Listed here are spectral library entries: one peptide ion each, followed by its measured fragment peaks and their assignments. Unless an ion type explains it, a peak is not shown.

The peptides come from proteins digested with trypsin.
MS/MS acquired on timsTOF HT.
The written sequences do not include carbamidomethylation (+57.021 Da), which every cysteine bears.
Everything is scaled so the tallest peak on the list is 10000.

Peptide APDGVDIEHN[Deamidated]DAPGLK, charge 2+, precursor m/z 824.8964
<414.272, 191> <y4+>
<440.217, 102> <b5+>
<485.311, 119> <y5+>
<600.333, 104> <y6+>
<668.325, 155> <b7+>
<715.366, 110> <y7+>
<789.372, 204> <y15++>
<815.897, 207> <prec-H2O++>
<852.430, 110> <y8+>
<934.429, 129> <b9+>
<981.464, 151> <y9+>
<1209.576, 114> <y11+>
<1365.678, 366> <y13+>
<1480.689, 118> <y14+>
<1648.789, 10000> <prec+>
How sure: very high

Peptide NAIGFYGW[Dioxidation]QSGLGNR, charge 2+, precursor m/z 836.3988
<282.150, 392> <b3-NH3+>
<299.173, 1826> <b3+>
<346.181, 755> <y3+>
<356.193, 894> <b4+>
<475.267, 785> <a5+>
<486.233, 743> <b5-NH3+>
<503.264, 770> <b5+>
<516.295, 407> <y5+>
<585.268, 1027> <y10++>
<603.325, 1833> <y6+>
<649.298, 476> <b6-NH3+>
<666.327, 1404> <b6+>
<678.323, 464> <y12-H2O++>
<706.314, 363> <b7-NH3+>
<723.342, 861> <b7+>
<731.378, 1175> <y7+>
<743.860, 930> <y13++>
<744.366, 1083> <y13++ iso1>
<827.388, 1005> <prec-H2O++>
<931.431, 681> <y8-H2O+>
<949.436, 501> <y8+>
<1006.466, 3801> <y9+>
<1169.527, 2433> <y10+>
<1316.602, 323> <y11+>
<1326.625, 407> <b12+>
<1355.606, 291> <y12-H2O+>
<1356.586, 412> <y12-NH3+>
<1373.618, 4534> <y12+>
<1539.725, 570> <y14-H2O+>
<1557.729, 654> <y14+>
<1671.784, 10000> <prec+>
How sure: high